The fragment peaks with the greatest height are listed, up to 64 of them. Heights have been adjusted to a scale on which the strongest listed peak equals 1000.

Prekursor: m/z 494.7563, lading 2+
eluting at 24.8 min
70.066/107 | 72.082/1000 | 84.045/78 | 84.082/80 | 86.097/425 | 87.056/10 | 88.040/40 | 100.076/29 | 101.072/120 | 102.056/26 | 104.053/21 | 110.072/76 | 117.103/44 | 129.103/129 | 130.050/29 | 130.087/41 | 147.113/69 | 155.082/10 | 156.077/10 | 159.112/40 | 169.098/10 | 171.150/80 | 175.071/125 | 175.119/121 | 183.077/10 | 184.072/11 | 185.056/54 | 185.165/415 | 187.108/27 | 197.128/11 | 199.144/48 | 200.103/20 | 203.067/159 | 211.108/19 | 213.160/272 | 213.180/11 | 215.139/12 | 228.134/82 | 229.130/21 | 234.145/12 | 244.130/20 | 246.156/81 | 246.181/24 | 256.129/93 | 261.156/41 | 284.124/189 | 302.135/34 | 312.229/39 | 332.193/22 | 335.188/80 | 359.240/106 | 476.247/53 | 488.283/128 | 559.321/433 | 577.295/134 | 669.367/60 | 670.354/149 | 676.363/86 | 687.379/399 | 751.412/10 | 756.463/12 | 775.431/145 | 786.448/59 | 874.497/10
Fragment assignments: immonium V (72.082), immonium E-H2O (84.045), immonium L/I (86.097), a1+ (88.040), immonium Q (101.072), immonium E (102.056), int SV-CO (159.112), int SV-H2O (169.098), a2+ (175.071), y1+ (175.119), b2-H2O+ (185.056), int SV (187.108), int QA (200.103), b2+ (203.067), int VQ (228.134), y2-NH3+ (229.130), y2+ (246.156), b3-H2O+ (284.124), b3+ (302.135), y6-H2O++ (335.188), y3+ (359.240), y4+ (488.283), y5+ (559.321), y6-H2O+ (669.367), y6-NH3+ (670.354), y6+ (687.379), y7+ (786.448)
Peptide call: DSVQAEIAR, probability 99%
Calculated mass: 987.4985 Da
Share of listed intensity explained: 64%
Cleavages seen: 7 of 8
Protein's organism: Paracoccus denitrificans
Precursor neutral mass: 987.498 Da
Residues whose order the peaks leave open: D1-S2

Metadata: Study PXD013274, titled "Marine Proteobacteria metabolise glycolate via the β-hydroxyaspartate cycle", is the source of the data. Species: Paracoccus denitrificans PD1222. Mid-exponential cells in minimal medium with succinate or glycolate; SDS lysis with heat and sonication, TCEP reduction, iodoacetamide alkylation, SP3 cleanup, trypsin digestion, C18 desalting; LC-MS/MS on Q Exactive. Recorded for this sample: strain: PD1222; material: cells; time: mid-exponential phase; extract: SDS lysate, tryptic peptides (SP3). Proteins were proteolysed with trypsin. The instrument used was Q Exactive.